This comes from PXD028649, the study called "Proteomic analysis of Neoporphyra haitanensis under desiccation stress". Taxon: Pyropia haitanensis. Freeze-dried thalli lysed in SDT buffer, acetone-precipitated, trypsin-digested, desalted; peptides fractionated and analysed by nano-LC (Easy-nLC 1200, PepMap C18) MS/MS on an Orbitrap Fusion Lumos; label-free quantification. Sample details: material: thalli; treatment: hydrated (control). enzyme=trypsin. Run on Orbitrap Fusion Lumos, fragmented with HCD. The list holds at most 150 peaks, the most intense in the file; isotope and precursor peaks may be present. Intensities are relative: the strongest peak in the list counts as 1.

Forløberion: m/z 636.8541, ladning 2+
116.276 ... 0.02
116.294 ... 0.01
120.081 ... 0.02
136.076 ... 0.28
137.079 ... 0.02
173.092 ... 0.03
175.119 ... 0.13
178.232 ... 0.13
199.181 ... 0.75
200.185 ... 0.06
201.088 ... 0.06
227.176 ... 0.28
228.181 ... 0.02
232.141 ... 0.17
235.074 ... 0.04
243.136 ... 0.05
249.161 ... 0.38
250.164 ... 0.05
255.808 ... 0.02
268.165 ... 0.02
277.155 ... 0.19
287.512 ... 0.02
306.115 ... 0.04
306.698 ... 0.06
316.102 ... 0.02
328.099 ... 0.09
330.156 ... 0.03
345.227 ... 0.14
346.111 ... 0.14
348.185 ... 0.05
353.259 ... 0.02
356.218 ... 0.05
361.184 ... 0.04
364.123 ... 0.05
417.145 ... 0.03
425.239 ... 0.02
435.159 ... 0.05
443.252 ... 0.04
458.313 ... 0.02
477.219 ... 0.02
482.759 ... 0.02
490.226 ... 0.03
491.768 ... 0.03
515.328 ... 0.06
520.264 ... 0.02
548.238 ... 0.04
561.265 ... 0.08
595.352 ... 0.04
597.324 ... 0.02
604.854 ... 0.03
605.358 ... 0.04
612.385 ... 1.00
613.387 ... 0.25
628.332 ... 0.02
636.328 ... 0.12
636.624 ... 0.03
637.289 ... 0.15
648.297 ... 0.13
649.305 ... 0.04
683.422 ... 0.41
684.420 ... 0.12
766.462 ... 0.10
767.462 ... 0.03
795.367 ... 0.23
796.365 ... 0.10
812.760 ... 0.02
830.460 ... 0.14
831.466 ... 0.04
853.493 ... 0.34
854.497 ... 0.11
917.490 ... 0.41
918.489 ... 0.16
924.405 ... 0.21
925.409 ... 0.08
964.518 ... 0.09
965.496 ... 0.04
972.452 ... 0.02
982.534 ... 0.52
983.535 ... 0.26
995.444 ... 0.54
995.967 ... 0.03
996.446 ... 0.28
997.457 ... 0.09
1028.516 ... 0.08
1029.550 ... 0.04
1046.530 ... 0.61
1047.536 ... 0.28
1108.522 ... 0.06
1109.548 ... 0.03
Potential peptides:
* LIESM[Oxidation]APGIIGR (99%)
PTMs: oxidation on M5
Theoretical neutral mass: 1271.6908 Da
Precursor error: +2.3 ppm
Matched intensity: 62%
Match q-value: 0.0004
Annotation:
175.119 → y1
232.141 → y2
345.227 → y3
458.313 → y4
515.328 → y5
612.385 → y6
306.698 → y6(2+)
683.422 → y7
830.460 → y8
917.490 → y9
1046.530 → y10
227.176 → b2
356.218 → b3
443.252 → b4
595.352 → y6-NH3
766.462 → y8-CH4SO
853.493 → y9-CH4SO
982.534 → y10-CH4SO
1028.516 → y10-H2O
425.239 → b4-H2O
597.324 → b6-CH4SO
199.181 → a2
604.854 → prec-CH4SO(2+)
628.332 → prec-NH3(2+)
235.074 → int(SM[Oxidation])
243.136 → int(IE)
268.165 → int(PGI)
306.115 → int(SM[Oxidation]A)
435.159 → int(ESM[Oxidation]A)
200.185 → a2 iso1
228.181 → b2 iso1
605.358 → prec-CH4SO(2+) iso1
613.387 → y6 iso1
684.420 → y7 iso1
767.462 → y8-CH4SO iso1
831.466 → y8 iso1
854.497 → y9-CH4SO iso1
918.489 → y9 iso1
983.535 → y10-CH4SO iso1
1047.536 → y10 iso1
Probable second peptide in the scan: YLAEFSAEADR, charge 2, m/z 636.30; its peaks: b2 277.155, y3 361.184, y4 490.226, y5 561.265, y6 648.297, y7 795.367, y8 924.405, y9 995.444